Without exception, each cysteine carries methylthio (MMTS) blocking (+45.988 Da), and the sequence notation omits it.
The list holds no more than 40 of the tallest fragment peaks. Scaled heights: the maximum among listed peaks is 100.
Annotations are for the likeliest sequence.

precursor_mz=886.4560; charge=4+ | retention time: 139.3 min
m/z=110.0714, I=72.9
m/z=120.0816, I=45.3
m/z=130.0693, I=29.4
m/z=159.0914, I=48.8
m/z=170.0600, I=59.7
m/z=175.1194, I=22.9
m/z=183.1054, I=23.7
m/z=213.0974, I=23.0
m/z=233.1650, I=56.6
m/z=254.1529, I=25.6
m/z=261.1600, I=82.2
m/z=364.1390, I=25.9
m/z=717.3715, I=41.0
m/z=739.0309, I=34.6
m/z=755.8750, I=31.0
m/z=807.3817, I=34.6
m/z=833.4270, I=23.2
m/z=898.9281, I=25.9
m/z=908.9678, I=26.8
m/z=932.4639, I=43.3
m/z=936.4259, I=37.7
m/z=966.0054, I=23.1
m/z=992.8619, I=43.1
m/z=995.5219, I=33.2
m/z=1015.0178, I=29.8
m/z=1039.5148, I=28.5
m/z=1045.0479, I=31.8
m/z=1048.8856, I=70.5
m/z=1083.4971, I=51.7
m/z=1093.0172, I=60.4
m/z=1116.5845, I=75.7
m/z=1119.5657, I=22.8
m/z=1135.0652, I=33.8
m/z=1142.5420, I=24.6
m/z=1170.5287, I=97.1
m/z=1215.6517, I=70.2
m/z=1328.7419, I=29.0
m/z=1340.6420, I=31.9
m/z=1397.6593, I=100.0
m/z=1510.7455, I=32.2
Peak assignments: 175.1194: y1 +R; 717.3715: y7; 932.4639: y9 +NT; 1116.5845: y11 +AL; 1215.6517: y12 +V; 1328.7419: y13 +L; 992.8619: y28^3+; 1048.8856: y30^3+ +PA; 898.9281: b16^2+; 1039.5148: b19^2+ +PAL; 739.0309: b20^3+ +H; 833.4270: b23^3+ +LVA; 110.0714: immonium H; 120.0816: immonium F; 159.0914: immonium W
Assignment: WPDPAPVAAHVHQDFQPALHLVALNTPLSGGMR
Confidence: high, 90%
Calculated mass: 3541.8041 Da
Precursor mass error: -2.6 ppm
Explained intensity: 40%
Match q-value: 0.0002

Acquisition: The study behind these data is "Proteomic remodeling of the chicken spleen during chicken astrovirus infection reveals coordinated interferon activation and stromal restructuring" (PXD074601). The sample derives from Gallus gallus. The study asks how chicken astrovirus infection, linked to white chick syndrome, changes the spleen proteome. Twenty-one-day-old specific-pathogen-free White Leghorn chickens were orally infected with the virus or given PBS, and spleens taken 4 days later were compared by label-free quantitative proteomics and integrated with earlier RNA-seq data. Experimental condition: strain: specific-pathogen-free White Leghorn; material: spleen; time: 4 days post-infection. The peptides result from digestion with trypsin. Tandem mass spectra were obtained on Q Exactive.